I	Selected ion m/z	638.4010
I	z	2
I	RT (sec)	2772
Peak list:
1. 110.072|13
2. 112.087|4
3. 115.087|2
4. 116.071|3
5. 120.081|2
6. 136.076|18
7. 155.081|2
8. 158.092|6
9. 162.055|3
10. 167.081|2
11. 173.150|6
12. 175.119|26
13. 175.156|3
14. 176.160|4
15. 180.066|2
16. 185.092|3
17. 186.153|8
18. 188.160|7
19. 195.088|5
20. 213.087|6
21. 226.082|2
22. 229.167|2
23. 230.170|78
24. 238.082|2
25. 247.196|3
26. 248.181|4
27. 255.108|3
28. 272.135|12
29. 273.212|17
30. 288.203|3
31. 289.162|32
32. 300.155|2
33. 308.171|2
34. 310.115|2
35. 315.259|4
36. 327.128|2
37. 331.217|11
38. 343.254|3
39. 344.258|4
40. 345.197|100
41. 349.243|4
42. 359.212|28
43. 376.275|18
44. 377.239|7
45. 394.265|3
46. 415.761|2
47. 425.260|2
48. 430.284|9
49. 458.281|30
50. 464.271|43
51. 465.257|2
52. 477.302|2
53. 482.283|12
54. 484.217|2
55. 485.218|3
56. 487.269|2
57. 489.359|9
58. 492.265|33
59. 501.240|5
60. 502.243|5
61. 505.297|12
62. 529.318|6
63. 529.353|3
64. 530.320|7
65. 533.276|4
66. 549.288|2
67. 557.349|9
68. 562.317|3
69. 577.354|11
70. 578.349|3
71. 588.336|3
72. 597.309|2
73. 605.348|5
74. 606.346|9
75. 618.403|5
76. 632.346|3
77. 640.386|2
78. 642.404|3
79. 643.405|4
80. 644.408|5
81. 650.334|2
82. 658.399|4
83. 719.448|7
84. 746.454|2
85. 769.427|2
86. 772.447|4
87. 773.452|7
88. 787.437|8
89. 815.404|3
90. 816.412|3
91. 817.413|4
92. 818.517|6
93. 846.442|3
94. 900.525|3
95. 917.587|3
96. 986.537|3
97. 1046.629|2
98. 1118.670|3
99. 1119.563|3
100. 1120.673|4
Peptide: [TMT6plex]-EVVTELK[TMT6plex] - very strong
Modifications: a TMT 6/10/11-plex tag on the N-terminus and a TMT 6/10/11-plex tag on K7
Calculated mass: 1274.7851 Da
Precursor error: +1.8 ppm
Matched intensity: 29%
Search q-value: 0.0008
Protein match: 5-methyltetrahydropteroyltriglutamate--homocysteine S-methyltransferase (KIW84_053235, A0A9D4WS68)
Residues: 236-242
Protein's organism: Pisum sativum
Precursor neutral mass: 1274.787 Da
Residues the ladder does not order: none
Identified fragments: 230.17 -> whole tag; 458.28 -> b2; 359.21 -> b1; 376.28 -> y1; 331.22 -> a1; 489.36 -> y2; 557.35 -> b3; 430.28 -> a2; 787.44 -> b5; 719.45 -> y4; 818.52 -> y5; 618.40 -> y3; 658.40 -> b4; 917.59 -> y6; 529.35 -> a3; 900.53 -> b6; 769.43 -> b5-H2O; 640.39 -> b4-H2O

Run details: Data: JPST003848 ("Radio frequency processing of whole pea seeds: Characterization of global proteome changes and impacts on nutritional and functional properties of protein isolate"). The biological source of the sample is Lathyrus oleraceus subsp. oleraceus. Sample details: material: seed protein isolate. Digested with trypsin. Mass spectrometer: Q Exactive. Fragmentation method: HCD.